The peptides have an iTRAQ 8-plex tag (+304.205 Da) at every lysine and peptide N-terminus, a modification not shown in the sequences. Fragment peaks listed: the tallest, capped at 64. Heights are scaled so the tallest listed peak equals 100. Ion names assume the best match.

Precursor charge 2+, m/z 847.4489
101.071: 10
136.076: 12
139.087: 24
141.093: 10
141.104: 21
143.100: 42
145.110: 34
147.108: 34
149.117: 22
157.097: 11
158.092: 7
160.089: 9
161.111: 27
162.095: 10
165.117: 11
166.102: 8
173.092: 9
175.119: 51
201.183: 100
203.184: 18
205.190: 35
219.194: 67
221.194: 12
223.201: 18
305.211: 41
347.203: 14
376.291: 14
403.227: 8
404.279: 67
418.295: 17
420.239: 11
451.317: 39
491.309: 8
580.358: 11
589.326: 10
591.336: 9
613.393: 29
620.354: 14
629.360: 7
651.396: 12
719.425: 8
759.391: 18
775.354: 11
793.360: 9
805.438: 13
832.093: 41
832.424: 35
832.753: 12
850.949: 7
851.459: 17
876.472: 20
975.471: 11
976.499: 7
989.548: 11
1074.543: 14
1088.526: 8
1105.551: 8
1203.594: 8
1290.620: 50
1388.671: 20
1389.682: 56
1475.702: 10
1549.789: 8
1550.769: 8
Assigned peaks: y1 175.119; y3 347.203; y5 589.326; y8 975.471; y9 1074.543; y10 1203.594; y11 1290.620; b1 404.279; b2 491.309; b3 620.354; b4 719.425; b7 1105.551; y1-17 158.092; b7-17 1088.526; a1 376.291; immonium Q 101.071; cleaved tag 305.211
Leading candidate: VSEVEQELETAR
ID confidence: 99%
Formula: C64[13C]7H120N19[15N]O27 | Share of listed intensity explained: 26% | Cleavages seen: 7 of 11 | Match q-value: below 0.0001

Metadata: Sample source (organism): Acanthochromis polyacanthus. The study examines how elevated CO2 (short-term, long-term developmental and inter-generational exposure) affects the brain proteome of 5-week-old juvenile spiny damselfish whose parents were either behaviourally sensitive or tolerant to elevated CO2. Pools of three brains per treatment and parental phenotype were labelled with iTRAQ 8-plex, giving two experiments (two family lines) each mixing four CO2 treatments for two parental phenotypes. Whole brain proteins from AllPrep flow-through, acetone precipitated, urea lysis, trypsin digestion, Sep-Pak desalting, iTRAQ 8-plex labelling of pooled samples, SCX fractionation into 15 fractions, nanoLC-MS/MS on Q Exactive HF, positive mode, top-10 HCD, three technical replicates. Experimental condition: material: whole brain; time: juvenile, 5 weeks old; extract: protein, tryptic peptides, SCX fractionated; mixed channels: control and elevated CO2 (short-term, long-term, inter-generational) for sensitive and tolerant parental phenotypes. Enzymatic digestion was performed using trypsin. Run on Q Exactive HF.